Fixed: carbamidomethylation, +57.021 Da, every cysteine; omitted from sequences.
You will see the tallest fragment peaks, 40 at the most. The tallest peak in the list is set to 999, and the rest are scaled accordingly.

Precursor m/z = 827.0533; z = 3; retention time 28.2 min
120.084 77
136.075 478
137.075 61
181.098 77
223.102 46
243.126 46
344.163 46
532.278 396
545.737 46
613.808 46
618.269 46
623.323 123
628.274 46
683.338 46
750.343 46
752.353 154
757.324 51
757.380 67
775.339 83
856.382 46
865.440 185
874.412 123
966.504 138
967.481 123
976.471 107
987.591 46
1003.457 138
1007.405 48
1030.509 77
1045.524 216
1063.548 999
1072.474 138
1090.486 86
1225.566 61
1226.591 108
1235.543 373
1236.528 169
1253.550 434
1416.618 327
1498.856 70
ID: FVEDHFVESYYPTIENQFSK - 0.99
PTMs: none
Calculated monoisotopic mass: 2478.1380 Da
Order not shown by the fragments: F1-H5, N16-K20
Labelled peaks:
623.32 y5
752.35 y6 +E
865.44 y7 +I
966.50 y8 +T
1063.55 y9 +P
532.28 y9(2+)
1226.59 y10 +Y
613.81 y10(2+)
628.27 b5
775.34 b6 +F
874.41 b7 +V
1003.46 b8 +E
1090.49 b9 +S
545.74 b9(2+)
1253.55 b10 +Y
1416.62 b11 +Y
757.32 b12(2+) +P
1045.52 y9-H2O
856.38 b7-H2O
1072.47 b9-H2O
1235.54 b10-H2O
618.27 b10-H2O(2+)
683.34 internal PTIENQ
120.08 immonium F
136.08 immonium Y

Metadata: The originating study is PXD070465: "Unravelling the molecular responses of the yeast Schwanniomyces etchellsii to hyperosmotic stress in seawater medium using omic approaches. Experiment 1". Experimental condition: organism: Schwanniomyces etchellsii; strain: CECT 11406; material: yeast cells. The digestion used trypsin. The instrument in this experiment was TripleTOF 6600+.